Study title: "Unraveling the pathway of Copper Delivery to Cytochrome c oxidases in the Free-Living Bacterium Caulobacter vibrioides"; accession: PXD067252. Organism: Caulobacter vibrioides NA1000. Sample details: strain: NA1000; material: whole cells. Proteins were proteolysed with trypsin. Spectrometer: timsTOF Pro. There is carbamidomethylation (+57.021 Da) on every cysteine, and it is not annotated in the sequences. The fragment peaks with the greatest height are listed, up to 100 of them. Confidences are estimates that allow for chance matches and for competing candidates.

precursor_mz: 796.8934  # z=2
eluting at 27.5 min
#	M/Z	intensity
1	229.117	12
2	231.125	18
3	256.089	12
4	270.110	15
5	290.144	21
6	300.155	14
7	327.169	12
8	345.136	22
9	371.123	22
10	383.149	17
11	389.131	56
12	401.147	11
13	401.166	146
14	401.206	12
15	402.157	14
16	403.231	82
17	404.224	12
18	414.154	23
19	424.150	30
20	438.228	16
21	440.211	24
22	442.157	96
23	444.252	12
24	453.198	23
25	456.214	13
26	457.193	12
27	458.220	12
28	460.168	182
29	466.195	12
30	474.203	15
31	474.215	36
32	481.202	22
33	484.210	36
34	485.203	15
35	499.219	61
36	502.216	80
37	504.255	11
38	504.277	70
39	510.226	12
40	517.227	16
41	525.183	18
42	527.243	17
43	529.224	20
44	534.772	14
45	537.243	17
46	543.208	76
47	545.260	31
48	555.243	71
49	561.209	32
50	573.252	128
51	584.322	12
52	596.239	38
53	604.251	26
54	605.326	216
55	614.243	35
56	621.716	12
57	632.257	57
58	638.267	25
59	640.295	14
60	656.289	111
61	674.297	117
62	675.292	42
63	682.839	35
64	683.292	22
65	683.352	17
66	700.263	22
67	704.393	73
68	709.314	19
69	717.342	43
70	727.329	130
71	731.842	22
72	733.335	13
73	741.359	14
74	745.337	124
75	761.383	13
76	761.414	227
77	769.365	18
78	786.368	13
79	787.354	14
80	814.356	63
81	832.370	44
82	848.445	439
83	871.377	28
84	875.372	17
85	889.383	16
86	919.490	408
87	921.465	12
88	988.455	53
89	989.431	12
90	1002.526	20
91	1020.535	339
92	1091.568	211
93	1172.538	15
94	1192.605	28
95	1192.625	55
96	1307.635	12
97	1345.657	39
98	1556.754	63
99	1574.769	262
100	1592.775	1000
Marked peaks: 229.117 = b2+ | 290.144 = y2+ | 383.149 = b4-H2O+ | 389.131 = int(DGDT) | 401.166 = b4+ | 403.231 = y3+ | 474.215 = a5+ | 484.210 = b5-H2O+ | 502.216 = b5+ | 504.277 = y4+ | 545.260 = a6+ | 555.243 = b6-H2O+ | 573.252 = b6+ | 605.326 = y5+ | 656.289 = b7-H2O+ | 674.297 = b7+ | 682.839 = y14++ | 704.393 = y6+ | 717.342 = a8+ | 727.329 = b8-H2O+ | 731.842 = y15-NH3++ | 745.337 = b8+ | 761.414 = y7+ | 814.356 = b9-H2O+ | 832.370 = b9+ | 848.445 = y8+ | 871.377 = b10-H2O+ | 889.383 = b10+ | 919.490 = y9+ | 988.455 = b11+ | 1002.526 = y10-H2O+ | 1020.535 = y10+ | 1091.568 = y11+ | 1172.538 = b13-H2O+ | 1192.625 = y12+ | 1307.635 = y13+ | 1592.775 = precursor+
Best candidate: IDGDTATASGVTTLDR 99%
Mods: none
Formula: C64H109N19O28
Explained intensity: 72%
Backbone bonds with an ion: 13 of 15
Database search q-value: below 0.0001
Protein match: YceI/cytochrome b561 periplasmic protein (CCNA_03502, A0A0H3CF39)
Observed mass: 1591.772 Da